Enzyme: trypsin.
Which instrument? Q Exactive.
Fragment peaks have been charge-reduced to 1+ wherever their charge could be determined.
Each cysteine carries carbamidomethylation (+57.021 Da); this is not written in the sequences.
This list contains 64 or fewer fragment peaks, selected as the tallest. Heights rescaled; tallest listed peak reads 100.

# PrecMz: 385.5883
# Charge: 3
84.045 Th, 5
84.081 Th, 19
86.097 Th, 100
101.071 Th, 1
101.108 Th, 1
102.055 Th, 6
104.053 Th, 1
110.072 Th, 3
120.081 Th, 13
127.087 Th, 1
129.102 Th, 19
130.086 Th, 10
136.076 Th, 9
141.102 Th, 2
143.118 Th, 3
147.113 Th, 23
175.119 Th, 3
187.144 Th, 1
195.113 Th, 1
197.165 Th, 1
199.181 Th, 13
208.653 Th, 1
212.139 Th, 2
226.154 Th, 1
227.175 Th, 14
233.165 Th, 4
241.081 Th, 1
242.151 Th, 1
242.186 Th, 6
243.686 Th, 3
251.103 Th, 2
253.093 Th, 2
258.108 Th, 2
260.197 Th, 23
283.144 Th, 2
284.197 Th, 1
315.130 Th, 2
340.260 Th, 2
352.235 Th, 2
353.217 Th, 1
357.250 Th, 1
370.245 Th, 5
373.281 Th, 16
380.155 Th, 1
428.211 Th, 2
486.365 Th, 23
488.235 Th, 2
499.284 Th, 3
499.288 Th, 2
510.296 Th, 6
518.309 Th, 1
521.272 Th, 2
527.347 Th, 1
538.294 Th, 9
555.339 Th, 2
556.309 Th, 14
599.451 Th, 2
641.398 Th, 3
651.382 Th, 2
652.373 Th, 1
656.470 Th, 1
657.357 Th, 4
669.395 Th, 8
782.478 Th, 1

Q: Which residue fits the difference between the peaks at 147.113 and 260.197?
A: The two peaks differ by 113.084; this matches leucine or isoleucine (L/I), residue mass 113.084.

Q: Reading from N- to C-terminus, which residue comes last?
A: Lysine, i.e. K.

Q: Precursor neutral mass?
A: 1153.743 Da. Working: subtract the proton mass 1.00728 from the m/z, then multiply by 3.

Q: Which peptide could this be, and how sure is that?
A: KLQEGILLIK
Match confidence: very high, 99%

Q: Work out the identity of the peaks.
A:
84.045	imm(E-H2O)
84.081	imm(K-NH3)
86.097	imm(L/I)
101.071	imm(Q)
101.108	a_1
102.055	imm(E)
129.102	y_1-H2O
130.086	y_1-NH3
147.113	y_1
187.144	y_3++
199.181	int IL-CO
227.175	int IL
242.151	int LQ
242.186	b_2
243.686	y_4++
258.108	int QE
260.197	y_2
284.197	int GIL
315.130	int QEG
340.260	int ILL
352.235	b_3-H2O
353.217	b_3-NH3
370.245	b_3
373.281	y_3
428.211	int LQEG
486.365	y_4
499.288	b_4
538.294	b_5-H2O
556.309	b_5
599.451	y_5
641.398	a_6
651.382	b_6-H2O
652.373	b_6-NH3
656.470	y_6
669.395	b_6
782.478	b_7

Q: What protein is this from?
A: Gamma-soluble NSF attachment protein (NEMVEDRAFT_v1g245363, A7SHU4), residues 7 to 16.

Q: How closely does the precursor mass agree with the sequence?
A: Theoretical m/z 385.5884; mass error -0.3 ppm.

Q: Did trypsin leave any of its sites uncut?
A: The enzyme failed to cut after K1, giving a count of 1.

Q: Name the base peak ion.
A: The signal at m/z 86.097 is annotated imm(L/I): the immonium ion of leucine or isoleucine.